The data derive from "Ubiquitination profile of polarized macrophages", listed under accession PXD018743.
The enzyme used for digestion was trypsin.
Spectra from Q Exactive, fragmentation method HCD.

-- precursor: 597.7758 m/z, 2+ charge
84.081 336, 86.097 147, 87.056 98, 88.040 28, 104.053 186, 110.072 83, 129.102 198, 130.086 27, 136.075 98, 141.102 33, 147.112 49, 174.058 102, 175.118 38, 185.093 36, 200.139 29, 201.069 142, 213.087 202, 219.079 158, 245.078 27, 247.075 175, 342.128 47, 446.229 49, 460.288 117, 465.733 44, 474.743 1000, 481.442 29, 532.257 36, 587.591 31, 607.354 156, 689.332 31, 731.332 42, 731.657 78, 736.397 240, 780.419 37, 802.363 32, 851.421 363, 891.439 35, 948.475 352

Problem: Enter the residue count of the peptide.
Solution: 9 residues in total.

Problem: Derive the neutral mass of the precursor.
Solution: The m/z less the proton mass (1.00728), all multiplied by 2, is 1193.537 Da.

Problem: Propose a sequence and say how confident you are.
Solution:
* MDPDEFK(+114.04)AK [0.99]

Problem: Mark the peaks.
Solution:
y1+	147.112
y3+	460.288
y4+	607.354
y5+	736.397
y6+	851.421
y7+	948.475
y7++	474.743
y8++	532.257
b2+	247.075
y1-H2O+	129.102
y1-NH3+	130.086
y2-H2O+	200.139
y7-H2O++	465.733
a2+	219.079
internal DP-CO	185.093
internal DP	213.087
internal DE	245.078
internal PDE	342.128
internal PDEFK(+114.04)	731.332
immonium K-NH3	84.081
immonium D	88.040
immonium M	104.053

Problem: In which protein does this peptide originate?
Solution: ATP-dependent RNA helicase DHX58 (Dhx58, Q99J87), residues 513 to 521.

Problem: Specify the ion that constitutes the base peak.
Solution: m/z 474.743 is y7++: the last 7 residues (PDEFKAK), charge 2+.

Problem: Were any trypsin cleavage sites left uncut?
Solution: Zero.